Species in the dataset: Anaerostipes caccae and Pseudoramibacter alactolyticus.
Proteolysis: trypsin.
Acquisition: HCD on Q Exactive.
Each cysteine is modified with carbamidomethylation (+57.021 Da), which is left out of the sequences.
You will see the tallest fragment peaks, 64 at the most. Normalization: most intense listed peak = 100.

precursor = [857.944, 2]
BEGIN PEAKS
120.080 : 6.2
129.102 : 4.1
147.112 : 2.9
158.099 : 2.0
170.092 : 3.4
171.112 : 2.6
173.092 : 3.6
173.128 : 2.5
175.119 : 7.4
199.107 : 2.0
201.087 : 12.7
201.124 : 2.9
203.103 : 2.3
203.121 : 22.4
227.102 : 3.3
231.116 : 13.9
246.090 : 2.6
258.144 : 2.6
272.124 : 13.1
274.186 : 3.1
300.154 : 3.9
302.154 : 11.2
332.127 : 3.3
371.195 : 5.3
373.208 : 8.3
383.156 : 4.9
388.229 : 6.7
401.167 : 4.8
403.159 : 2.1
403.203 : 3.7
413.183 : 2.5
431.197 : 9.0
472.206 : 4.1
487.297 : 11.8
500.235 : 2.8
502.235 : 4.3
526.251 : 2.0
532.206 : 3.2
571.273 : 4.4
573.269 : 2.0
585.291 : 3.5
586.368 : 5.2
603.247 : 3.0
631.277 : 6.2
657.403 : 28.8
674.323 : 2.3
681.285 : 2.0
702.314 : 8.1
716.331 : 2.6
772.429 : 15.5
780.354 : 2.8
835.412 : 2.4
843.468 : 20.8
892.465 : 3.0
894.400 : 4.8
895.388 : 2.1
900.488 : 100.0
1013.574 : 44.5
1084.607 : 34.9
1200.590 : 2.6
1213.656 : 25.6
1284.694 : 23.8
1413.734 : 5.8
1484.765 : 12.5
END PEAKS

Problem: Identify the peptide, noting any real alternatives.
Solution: MVAEAEALGADAVVNVR (99%)

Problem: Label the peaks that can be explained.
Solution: y1 +R = 175.119, y2 +V = 274.186, y3 +N = 388.229, y4 +V = 487.297, y5 +V = 586.368, y6 +A = 657.403, y7 +D = 772.429, y8 +A = 843.468, y9 +G = 900.488, y10 +L = 1013.574, y11 +A = 1084.607, y12 +E = 1213.656, y13 +A = 1284.694, y14 +E = 1413.734, y15 +A = 1484.765, b2 +MV = 231.116, b3 +A = 302.154, b4 +E = 431.197, b5 +A = 502.235, b6 +E = 631.277, b7 +A = 702.314, b4-H2O = 413.183, a2 = 203.121, a4 = 403.203, internal-VA = 171.112, internal-AE-CO = 173.092, internal-AE = 201.087, internal-AEA = 272.124, internal-VAE = 300.154, internal-VAEA = 371.195, internal-AEAE = 401.167

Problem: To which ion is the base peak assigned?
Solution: m/z 900.488 is labelled y9, which refers to the last 9 residues (GADAVVNVR), charge 1+.

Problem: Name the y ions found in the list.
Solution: y1, y2, y3, y4, y5, y6, y7, y8, y9, y10, y11, y12, y13, y14 and y15.

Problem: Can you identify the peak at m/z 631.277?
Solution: At m/z 631.277 the ion is b6, which denotes the first 6 residues (MVAEAE), charge 1+.

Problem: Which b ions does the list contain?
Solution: b2, b3, b4, b5, b6 and b7.